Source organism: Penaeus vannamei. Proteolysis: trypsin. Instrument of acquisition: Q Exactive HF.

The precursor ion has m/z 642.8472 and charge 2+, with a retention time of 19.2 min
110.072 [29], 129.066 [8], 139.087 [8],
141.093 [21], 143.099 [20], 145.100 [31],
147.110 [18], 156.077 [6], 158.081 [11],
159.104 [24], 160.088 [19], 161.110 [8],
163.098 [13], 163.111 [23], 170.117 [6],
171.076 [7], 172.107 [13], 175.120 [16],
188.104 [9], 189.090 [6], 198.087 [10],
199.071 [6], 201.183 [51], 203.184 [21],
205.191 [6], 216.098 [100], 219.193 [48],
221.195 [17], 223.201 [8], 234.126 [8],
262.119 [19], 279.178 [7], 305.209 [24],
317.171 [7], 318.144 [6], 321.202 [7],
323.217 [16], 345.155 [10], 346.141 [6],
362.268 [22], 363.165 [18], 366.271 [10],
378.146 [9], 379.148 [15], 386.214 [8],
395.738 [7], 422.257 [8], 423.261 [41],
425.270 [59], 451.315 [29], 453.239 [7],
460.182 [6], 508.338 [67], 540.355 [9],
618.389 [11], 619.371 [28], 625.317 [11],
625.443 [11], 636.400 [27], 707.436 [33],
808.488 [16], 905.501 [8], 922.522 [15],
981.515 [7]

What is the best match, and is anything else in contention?
1. TNFNTAQGK(itraq8) (prob. 0.99)

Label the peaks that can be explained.
188.104 is a2; 198.087 is b2-H2O; 199.071 is b2-NH3; 216.098 is b2; 345.155 is b3-H2O; 346.141 is b3-NH3; 363.165 is b3; 395.738 is y5-H2O^2; 451.315 is y1; 460.182 is b4-NH3; 508.338 is y2; 618.389 is y3-H2O; 619.371 is y3-NH3; 636.400 is y3; 707.436 is y4; 808.488 is y5; 905.501 is y6-NH3; 922.522 is y6